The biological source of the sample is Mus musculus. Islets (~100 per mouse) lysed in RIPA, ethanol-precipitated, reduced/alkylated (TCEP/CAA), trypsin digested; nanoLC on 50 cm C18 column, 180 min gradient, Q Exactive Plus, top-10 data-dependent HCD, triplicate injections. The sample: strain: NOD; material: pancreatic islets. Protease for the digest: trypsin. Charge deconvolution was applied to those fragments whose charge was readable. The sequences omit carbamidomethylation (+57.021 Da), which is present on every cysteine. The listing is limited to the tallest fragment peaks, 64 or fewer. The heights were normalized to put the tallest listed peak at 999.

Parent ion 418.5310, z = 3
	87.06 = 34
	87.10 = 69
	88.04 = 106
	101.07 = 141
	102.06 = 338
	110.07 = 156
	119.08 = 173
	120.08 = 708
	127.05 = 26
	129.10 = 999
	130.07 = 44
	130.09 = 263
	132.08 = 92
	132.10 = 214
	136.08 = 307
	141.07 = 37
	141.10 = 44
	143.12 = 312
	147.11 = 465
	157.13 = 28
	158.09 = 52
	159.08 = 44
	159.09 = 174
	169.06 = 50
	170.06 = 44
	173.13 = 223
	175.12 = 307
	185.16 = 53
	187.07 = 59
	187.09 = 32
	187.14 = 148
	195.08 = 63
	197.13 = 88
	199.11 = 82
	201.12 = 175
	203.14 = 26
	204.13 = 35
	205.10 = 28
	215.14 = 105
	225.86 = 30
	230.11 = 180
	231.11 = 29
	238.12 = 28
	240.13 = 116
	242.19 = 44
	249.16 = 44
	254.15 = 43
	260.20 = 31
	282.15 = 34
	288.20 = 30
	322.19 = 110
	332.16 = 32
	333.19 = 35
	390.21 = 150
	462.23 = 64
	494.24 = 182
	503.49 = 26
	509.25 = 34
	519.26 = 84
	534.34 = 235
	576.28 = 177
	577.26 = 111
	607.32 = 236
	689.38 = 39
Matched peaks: y1 +K = 147.11, y2 +W = 333.19, y3 +G = 390.21, y4 +E = 519.26, y5 +G = 576.28, b4 = 462.23, b5 +D = 577.26, y1-H2O = 129.10, y1-NH3 = 130.09, b2-H2O = 240.13, imm(D) = 88.04, imm(E) = 102.06, imm(F) = 120.08, imm(W) = 159.09
Leading candidate: KEFGDTGEGWK
Estimated confidence: firm, 99%
Modified residues: none; Chemical formula: C56H80N14O19; Monoisotopic mass: 1252.5724 Da; Explained intensity: 45%; Species: Mus musculus; Residues the ladder does not order: K1-G4